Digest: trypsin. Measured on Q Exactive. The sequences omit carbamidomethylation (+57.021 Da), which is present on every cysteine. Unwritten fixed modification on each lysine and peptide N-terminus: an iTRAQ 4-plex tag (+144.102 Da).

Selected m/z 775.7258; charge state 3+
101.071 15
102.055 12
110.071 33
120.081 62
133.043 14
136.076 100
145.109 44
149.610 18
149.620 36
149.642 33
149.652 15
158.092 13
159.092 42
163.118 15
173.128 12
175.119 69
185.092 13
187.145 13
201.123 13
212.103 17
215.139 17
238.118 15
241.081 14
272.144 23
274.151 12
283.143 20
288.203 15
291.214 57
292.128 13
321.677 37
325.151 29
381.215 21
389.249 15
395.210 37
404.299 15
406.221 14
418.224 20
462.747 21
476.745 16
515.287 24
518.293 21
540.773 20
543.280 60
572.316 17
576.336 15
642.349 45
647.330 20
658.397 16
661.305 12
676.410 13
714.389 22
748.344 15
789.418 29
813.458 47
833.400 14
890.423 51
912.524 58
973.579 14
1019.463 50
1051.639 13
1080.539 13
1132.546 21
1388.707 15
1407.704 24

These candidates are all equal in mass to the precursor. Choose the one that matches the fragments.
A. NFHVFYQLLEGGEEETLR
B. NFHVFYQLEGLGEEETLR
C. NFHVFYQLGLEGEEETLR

Answer: A

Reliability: near certain, 99%
Peak assignments: imm(Q) at 101.07 | imm(E) at 102.06 | imm(H) at 110.07 | imm(F) at 120.08 | imm(Y) at 136.08 | tag ion at 145.11 | y1-NH3 at 158.09 | y1 at 175.12 | int. TL-CO at 187.15 | int. TL at 215.14 | b3++ at 272.14 | y2 at 288.20 | int. YQ at 292.13 | b4++ at 321.68 | y3 at 389.25 | b5++ at 395.21 | b2 at 406.22 | b6++ at 476.75 | a3 at 515.29 | y4 at 518.29 | b7++ at 540.77 | b3 at 543.28 | b4 at 642.35 | y5 at 647.33 | b5 at 789.42 | y7 at 833.40 | y8 at 890.42 | y9 at 1019.46 | b7 at 1080.54 | y10 at 1132.55